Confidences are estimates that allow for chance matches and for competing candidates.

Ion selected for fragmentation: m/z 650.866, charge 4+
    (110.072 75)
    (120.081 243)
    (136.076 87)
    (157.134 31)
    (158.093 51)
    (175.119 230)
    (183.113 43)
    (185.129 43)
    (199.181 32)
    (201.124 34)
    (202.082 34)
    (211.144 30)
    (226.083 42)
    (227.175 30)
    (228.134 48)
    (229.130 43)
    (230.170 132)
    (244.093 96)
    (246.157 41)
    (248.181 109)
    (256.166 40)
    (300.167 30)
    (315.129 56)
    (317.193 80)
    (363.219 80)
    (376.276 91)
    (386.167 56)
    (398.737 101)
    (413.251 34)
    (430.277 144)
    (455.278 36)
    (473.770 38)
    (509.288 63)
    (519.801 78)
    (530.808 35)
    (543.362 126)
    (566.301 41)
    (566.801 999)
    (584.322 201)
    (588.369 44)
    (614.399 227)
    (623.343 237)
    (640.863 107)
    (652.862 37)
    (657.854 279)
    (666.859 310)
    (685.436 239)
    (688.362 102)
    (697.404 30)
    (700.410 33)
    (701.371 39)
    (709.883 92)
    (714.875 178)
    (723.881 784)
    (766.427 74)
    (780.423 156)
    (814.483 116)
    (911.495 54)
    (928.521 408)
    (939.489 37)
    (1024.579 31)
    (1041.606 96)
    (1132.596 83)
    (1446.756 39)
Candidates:
  [TMT6plex]-RTPGFTGADLSNLLNEAAILAAR, 0.99
Formula: C111[13C]4H191N32[15N]O35 | Share of listed intensity explained: 81% | Source protein: ATP-dependent zinc metalloprotease FtsH (ftsH, Q31RJ0) | Taxon: Synechococcus elongatus | Observed mass: 2599.435 Da
Annotation: b9^2 at 566.801, b12^2 at 723.881, y9 at 928.521, b11^2 at 666.859, b11-H2O^2 at 657.854, Imm-F at 120.081, y7 at 685.436, b10^2 at 623.343, y1 at 175.119, y6 at 614.399, b12-H2O^2 at 714.875, b13^2 at 780.423, y4 at 430.277, tag ion at 230.170, y5 at 543.362, y8 at 814.483, y8-H2O^2 at 398.737, y10 at 1041.606, internal-NE at 244.093, b9 at 1132.596, y3 at 317.193, b8^2 at 509.288, internal-NEA at 315.129, internal-NEAA at 386.167, y9-NH3 at 911.495, y1-NH3 at 158.093, internal-NL at 228.134, internal-AI at 185.129, y2-NH3 at 229.130, internal-LS-H2O at 183.113, internal-NE-H2O at 226.083, y2 at 246.157, internal-AAI at 256.166, b12 at 1446.756, b7^2 at 473.770, y4-NH3 at 413.251, internal-LS at 201.124, internal-SN at 202.082, internal-LL-CO at 199.181, internal-AI-CO at 157.134, y10-NH3 at 1024.579, y3-NH3 at 300.167, internal-LL at 227.175

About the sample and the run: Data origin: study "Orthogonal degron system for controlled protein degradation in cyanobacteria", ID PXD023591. Taxonomy: Synechococcus elongatus PCC 7942 = FACHB-805. The sample: strain: PCC 7942; method: TMT labelling, nanoLC-MS/MS Q Exactive HF-X, HCD DDA; mixed conditions: uninduced, 2 h induced, 4 h induced degron system (3 replicates each). The proteins were cleaved with trypsin.